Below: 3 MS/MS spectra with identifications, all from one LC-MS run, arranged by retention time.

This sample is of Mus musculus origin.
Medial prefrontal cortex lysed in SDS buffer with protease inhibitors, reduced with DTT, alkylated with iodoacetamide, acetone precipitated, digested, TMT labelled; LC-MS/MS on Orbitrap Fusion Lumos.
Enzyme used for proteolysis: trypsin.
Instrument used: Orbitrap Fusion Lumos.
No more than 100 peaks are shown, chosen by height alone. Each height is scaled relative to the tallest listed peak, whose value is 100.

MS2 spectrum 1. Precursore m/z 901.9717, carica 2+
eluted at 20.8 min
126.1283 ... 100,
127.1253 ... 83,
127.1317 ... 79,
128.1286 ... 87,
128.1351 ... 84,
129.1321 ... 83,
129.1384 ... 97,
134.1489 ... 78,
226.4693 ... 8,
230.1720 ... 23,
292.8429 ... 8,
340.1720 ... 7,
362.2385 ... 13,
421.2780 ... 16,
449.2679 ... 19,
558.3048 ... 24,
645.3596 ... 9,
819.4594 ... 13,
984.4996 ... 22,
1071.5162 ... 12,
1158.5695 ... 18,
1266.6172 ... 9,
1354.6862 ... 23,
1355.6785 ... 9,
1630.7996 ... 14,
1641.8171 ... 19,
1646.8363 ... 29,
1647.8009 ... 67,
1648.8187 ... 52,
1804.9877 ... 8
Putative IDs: {"[+304.2071]-GSPVSSPQNSPGTQR": 0.90}
Peak identities:
126.13  reporter ion
127.13  reporter ion
127.13  reporter ion
128.13  reporter ion
128.14  reporter ion
129.13  reporter ion
129.14  reporter ion
134.15  reporter ion
362.24  b1
421.28  a2
449.27  b2
558.30  y5
819.46  b6
984.50  y9
1071.52  y10
1158.57  y11
1354.69  y13
1355.68  y13 13C

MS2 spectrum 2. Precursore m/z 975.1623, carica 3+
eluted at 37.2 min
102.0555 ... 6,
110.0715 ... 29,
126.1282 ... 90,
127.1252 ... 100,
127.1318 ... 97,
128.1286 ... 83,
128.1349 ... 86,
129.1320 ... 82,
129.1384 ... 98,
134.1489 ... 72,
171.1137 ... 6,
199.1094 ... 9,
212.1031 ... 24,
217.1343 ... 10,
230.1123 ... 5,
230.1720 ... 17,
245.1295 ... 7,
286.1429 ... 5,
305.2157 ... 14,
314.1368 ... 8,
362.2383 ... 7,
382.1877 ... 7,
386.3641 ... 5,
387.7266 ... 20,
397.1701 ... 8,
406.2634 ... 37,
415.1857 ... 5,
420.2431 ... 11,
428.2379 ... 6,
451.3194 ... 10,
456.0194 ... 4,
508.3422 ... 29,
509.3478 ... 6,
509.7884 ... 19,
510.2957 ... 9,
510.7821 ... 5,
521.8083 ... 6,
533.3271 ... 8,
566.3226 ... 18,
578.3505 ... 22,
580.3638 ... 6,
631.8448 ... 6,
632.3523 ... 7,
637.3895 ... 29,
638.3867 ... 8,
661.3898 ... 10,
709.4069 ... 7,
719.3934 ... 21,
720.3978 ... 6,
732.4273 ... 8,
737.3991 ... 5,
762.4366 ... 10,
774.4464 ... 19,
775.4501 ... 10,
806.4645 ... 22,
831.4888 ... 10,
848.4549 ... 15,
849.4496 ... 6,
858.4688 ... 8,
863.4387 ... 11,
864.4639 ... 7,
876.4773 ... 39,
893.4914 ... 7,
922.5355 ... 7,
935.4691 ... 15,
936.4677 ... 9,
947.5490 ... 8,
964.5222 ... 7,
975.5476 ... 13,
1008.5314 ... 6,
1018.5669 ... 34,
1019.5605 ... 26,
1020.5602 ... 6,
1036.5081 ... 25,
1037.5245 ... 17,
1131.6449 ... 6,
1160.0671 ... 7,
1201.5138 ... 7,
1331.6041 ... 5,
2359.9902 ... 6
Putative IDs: {"[+304.2071]-TPTDESTPTSEPNPFPFHEGK[+304.2071]": 0.99}
Peak identities:
102.06  immonium E
110.07  immonium H
126.13  reporter ion
127.13  reporter ion
127.13  reporter ion
128.13  reporter ion
128.13  reporter ion
129.13  reporter ion
129.14  reporter ion
134.15  reporter ion
286.14  internal STP
305.22  whole tag
314.14  internal PTD
382.19  internal PFH
387.73  y4(2+)
406.26  b1
415.19  internal ESTP
451.32  y1
508.34  y2
509.35  y2 13C
509.79  y6(2+)
631.84  y8(2+)
632.35  y8(2+) 13C
637.39  y3
638.39  y3 13C
719.39  b4
720.40  b4 13C
737.40  y10(2+)
774.45  y4
775.45  y4 13C
935.47  b6
936.47  b6 13C
1018.57  y6
1036.51  b7

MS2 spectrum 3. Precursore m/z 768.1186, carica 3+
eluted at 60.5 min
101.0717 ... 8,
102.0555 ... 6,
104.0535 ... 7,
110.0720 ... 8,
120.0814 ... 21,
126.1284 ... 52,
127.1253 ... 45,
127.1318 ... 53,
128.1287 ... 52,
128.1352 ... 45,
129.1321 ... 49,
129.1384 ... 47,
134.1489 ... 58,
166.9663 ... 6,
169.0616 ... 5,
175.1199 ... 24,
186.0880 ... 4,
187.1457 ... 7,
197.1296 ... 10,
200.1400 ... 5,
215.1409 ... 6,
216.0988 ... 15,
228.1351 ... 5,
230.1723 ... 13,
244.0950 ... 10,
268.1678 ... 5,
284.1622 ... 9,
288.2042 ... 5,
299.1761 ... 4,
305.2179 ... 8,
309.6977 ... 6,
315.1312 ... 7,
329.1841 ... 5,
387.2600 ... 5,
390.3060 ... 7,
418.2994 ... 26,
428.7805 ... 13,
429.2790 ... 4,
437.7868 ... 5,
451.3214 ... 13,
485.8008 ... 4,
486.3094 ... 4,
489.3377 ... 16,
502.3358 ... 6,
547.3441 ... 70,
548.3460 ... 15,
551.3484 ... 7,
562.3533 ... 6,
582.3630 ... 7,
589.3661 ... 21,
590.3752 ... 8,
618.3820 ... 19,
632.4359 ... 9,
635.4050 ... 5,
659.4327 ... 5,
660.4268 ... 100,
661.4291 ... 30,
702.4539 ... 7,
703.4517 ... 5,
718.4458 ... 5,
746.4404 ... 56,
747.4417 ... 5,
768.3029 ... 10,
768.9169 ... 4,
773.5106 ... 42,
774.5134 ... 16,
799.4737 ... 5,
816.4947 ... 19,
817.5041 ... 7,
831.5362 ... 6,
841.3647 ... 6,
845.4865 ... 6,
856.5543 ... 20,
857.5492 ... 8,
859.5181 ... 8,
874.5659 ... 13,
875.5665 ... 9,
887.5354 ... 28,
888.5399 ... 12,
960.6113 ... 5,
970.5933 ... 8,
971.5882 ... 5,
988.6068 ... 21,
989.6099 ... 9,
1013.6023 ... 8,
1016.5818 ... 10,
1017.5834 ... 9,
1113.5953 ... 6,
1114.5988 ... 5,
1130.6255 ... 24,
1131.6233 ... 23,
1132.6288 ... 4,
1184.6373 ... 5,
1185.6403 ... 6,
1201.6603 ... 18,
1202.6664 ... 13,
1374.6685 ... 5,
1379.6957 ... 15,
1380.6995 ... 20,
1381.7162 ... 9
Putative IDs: {"[+304.2071]-LEILTNLANEANISTLLR": 0.99}
Peak identities:
102.06  immonium E
126.13  reporter ion
127.13  reporter ion
127.13  reporter ion
128.13  reporter ion
128.14  reporter ion
129.13  reporter ion
129.14  reporter ion
134.15  reporter ion
175.12  y1
186.09  internal AN
187.15  internal LT-CO
197.13  internal LT-H2O
200.14  internal NL-CO
215.14  internal LT
216.10  internal TN
228.14  internal NL
244.10  internal NE
288.20  y2
305.22  whole tag
315.13  internal ANE
329.18  internal LTN
390.31  a1
418.30  b1
502.34  y4
547.34  b2
548.35  b2 13C
589.37  y5
632.44  a3
660.43  b3
661.43  b3 13C
702.45  y6
703.45  y6 13C
773.51  b4
774.51  b4 13C
799.47  y7-NH3
816.49  y7
817.50  y7 13C
856.55  b5-H2O
874.57  b5
875.57  b5 13C
887.54  y8
888.54  y8 13C
960.61  a6
970.59  b6-H2O
971.59  b6-H2O 13C
988.61  b6
989.61  b6 13C
1016.58  y9
1017.58  y9 13C
1113.60  y10-NH3
1114.60  y10-NH3 13C
1130.63  y10
1131.62  y10 13C
1132.63  y10 13C2
1184.64  y11-NH3
1185.64  y11-NH3 13C
1201.66  y11
1202.67  y11 13C